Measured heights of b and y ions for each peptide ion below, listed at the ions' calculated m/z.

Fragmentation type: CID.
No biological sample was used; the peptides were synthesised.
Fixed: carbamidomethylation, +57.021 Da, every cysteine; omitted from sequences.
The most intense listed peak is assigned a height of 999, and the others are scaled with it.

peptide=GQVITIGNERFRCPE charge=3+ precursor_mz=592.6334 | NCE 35
186.0873 | 90 (b(2)); 285.1557 | 120 (b(3)); 398.2398 | 50 (b(4)); 499.2875 | 20 (b(5));
534.7935 | 10 (b(10) 2+); 554.2537 | 30 (y(8) 2+); 582.7643 | 50 (y(9) 2+); 612.3715 | 20 (b(6));
639.3064 | 90 (y(10) 2+); 689.8303 | 480 (y(11) 2+); 746.3723 | 669 (y(12) 2+); 795.9065 | 999 (y(13) 2+);
814.9199 | 30 (b(14) 2+)

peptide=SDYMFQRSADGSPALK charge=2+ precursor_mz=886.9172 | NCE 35
260.1969 | 20 (y(2)); 366.1296 | 20 (b(3)); 423.2218 | 20 (y(9) 2+); 428.2867 | 130 (y(4));
497.1701 | 10 (b(4)); 515.3188 | 20 (y(5)); 572.3402 | 340 (y(6)); 638.8359 | 30 (y(12) 2+);
644.2385 | 20 (b(5)); 687.3672 | 30 (y(7)); 704.3561 | 20 (y(13) 2+); 721.8039 | 10 (b(13) 2+);
757.3224 | 40 (b(14) 2+); 758.4043 | 20 (y(8)); 785.8878 | 999 (y(14) 2+); 813.8645 | 30 (b(15) 2+);
843.4012 | 30 (y(15) 2+); 845.4363 | 50 (y(9)); 928.3982 | 40 (b(7)); 1001.5374 | 20 (y(10));
1015.4302 | 20 (b(8)); 1086.4673 | 50 (b(9)); 1129.5961 | 10 (y(11)); 1201.4943 | 599 (b(10));
1258.5157 | 30 (b(11)); 1276.6644 | 30 (y(12)); 1345.5477 | 180 (b(12)); 1513.6376 | 80 (b(14));
1626.7217 | 70 (b(15))

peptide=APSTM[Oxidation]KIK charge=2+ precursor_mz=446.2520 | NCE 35
147.1128 | 50 (y(1)); 169.0972 | 90 (b(2)); 256.1292 | 20 (b(3)); 260.1969 | 40 (y(2));
357.1768 | 10 (b(4)); 362.2071 | 220 (y(6) 2+); 373.1993 | 20 (b(7) 2+); 388.2918 | 30 (y(3));
410.7335 | 999 (y(7) 2+); 504.2122 | 20 (b(5)); 535.3272 | 40 (y(4)); 632.3073 | 40 (b(6));
636.3749 | 80 (y(5)); 723.4069 | 310 (y(6)); 745.3913 | 120 (b(7)); 820.4597 | 20 (y(7))

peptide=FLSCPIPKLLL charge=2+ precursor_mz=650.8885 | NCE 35
245.1860 | 60 (y(2)); 261.1598 | 100 (b(2)); 348.1918 | 20 (b(3)); 348.7545 | 20 (y(6) 2+);
472.2571 | 50 (b(8) 2+); 477.2963 | 70 (y(8) 2+); 486.3650 | 30 (y(4)); 508.2224 | 170 (b(4));
520.8123 | 160 (y(9) 2+); 528.7991 | 270 (b(9) 2+); 577.3543 | 50 (y(10) 2+); 583.4178 | 529 (y(5));
585.3412 | 999 (b(10) 2+); 605.2752 | 40 (b(5)); 718.3593 | 450 (b(6)); 793.5546 | 569 (y(7));
815.4120 | 20 (b(7)); 943.5070 | 40 (b(8)); 953.5853 | 60 (y(8)); 1040.6173 | 170 (y(9));
1056.5911 | 230 (b(9)); 1169.6752 | 110 (b(10))

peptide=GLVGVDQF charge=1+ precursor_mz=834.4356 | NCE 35
270.1812 | 30 (b(3)); 294.1448 | 60 (y(2)); 327.2027 | 130 (b(4)); 409.1718 | 140 (y(3));
426.2711 | 549 (b(5)); 508.2402 | 50 (y(4)); 541.2980 | 300 (b(6)); 565.2617 | 500 (y(5));
664.3301 | 999 (y(6)); 669.3566 | 929 (b(7))

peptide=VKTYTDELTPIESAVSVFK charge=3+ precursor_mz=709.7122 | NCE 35
228.1707 | 30 (b(2)); 294.1812 | 40 (y(2)); 325.6972 | 20 (y(6) 2+); 393.2496 | 40 (y(3));
433.7346 | 30 (y(8) 2+); 475.7451 | 10 (b(8) 2+); 480.2816 | 130 (y(4)); 492.2816 | 20 (b(4));
526.2689 | 160 (b(9) 2+); 538.8030 | 999 (y(10) 2+); 574.7953 | 60 (b(10) 2+); 579.3501 | 210 (y(5));
589.3268 | 110 (y(11) 2+); 593.3293 | 30 (b(5)); 631.3373 | 130 (b(11) 2+); 645.8688 | 30 (y(12) 2+);
650.3872 | 100 (y(6)); 695.8586 | 240 (b(12) 2+); 737.4192 | 240 (y(7)); 739.3747 | 80 (b(13) 2+);
767.9036 | 20 (y(14) 2+); 774.8932 | 60 (b(14) 2+); 818.4274 | 10 (y(15) 2+); 824.4274 | 90 (b(15) 2+);
837.3989 | 40 (b(7)); 866.4618 | 280 (y(8)); 867.9434 | 190 (b(16) 2+); 899.9591 | 30 (y(16) 2+);
917.4777 | 30 (b(17) 2+); 950.4829 | 160 (b(8)); 979.5459 | 70 (y(9)); 991.0118 | 40 (b(18) 2+);
1014.5304 | 20 (y(18) 2+); 1051.5306 | 579 (b(9)); 1076.5986 | 360 (y(10)); 1177.6464 | 30 (y(11));
1261.6675 | 30 (b(11)); 1290.7303 | 20 (y(12))

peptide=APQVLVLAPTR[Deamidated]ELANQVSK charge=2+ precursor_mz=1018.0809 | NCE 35
333.2133 | 10 (y(3)); 396.2242 | 40 (b(4)); 461.2718 | 20 (y(4)); 509.3082 | 90 (b(5));
575.3148 | 20 (y(5)); 608.3766 | 160 (b(6)); 622.3357 | 30 (y(11) 2+); 646.3519 | 40 (y(6));
721.4607 | 370 (b(7)); 759.4359 | 60 (y(7)); 792.4978 | 480 (b(8)); 851.9780 | 10 (b(16) 2+);
888.4785 | 50 (y(8)); 889.5505 | 60 (b(9)); 901.5121 | 30 (b(17) 2+); 982.5624 | 100 (y(18) 2+);
990.5983 | 30 (b(10)); 1045.5636 | 10 (y(9)); 1146.6113 | 10 (y(10)); 1147.6833 | 20 (b(11));
1243.6641 | 999 (y(11)); 1276.7260 | 50 (b(12)); 1314.7012 | 719 (y(12)); 1389.8101 | 40 (b(13));
1427.7853 | 260 (y(13)); 1460.8472 | 20 (b(14)); 1526.8536 | 100 (y(14)); 1574.8900 | 30 (b(15));
1639.9377 | 20 (y(15)); 1702.9486 | 30 (b(16)); 1802.0171 | 40 (b(17))

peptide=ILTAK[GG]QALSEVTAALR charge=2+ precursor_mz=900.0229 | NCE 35
288.2030 | 70 (y(2)); 328.2231 | 30 (b(3)); 359.2401 | 190 (y(3)); 399.2602 | 30 (b(4));
423.7376 | 20 (y(8) 2+); 430.2773 | 150 (y(4)); 477.2926 | 20 (b(8) 2+); 515.7982 | 20 (y(10) 2+);
520.8086 | 20 (b(9) 2+); 531.3250 | 320 (y(5)); 579.8275 | 60 (y(11) 2+); 585.3299 | 20 (b(10) 2+);
630.3933 | 300 (y(6)); 641.3981 | 290 (b(5)); 685.3879 | 50 (b(12) 2+); 700.8964 | 270 (y(12) 2+);
720.9065 | 10 (b(13) 2+); 736.4150 | 220 (y(13) 2+); 756.4250 | 130 (b(14) 2+); 759.4359 | 280 (y(7));
769.4567 | 360 (b(6)); 786.9388 | 659 (y(14) 2+); 812.9670 | 30 (b(15) 2+); 840.4938 | 260 (b(7));
843.4809 | 649 (y(15) 2+); 846.4680 | 999 (y(8)); 953.5778 | 360 (b(8)); 959.5520 | 490 (y(9));
1030.5891 | 639 (y(10)); 1040.6099 | 170 (b(9)); 1158.6477 | 559 (y(11)); 1169.6525 | 100 (b(10));
1268.7208 | 220 (b(11)); 1369.7686 | 90 (b(12)); 1400.7856 | 100 (y(12)); 1440.8057 | 210 (b(13));
1471.8228 | 50 (y(13)); 1511.8428 | 90 (b(14)); 1572.8704 | 40 (y(14)); 1624.9269 | 90 (b(15))

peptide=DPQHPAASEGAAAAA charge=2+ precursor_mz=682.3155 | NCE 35
478.2045 | 10 (b(4)); 531.2360 | 20 (b(11) 2+); 566.7545 | 110 (b(12) 2+); 602.2731 | 559 (b(13) 2+);
624.8020 | 20 (y(14) 2+); 637.7916 | 999 (b(14) 2+); 647.2995 | 10 (y(8)); 717.3315 | 20 (b(7));
886.4265 | 10 (y(11)); 933.4061 | 10 (b(9)); 1061.4647 | 30 (b(11)); 1132.5018 | 30 (b(12));
1203.5389 | 20 (b(13))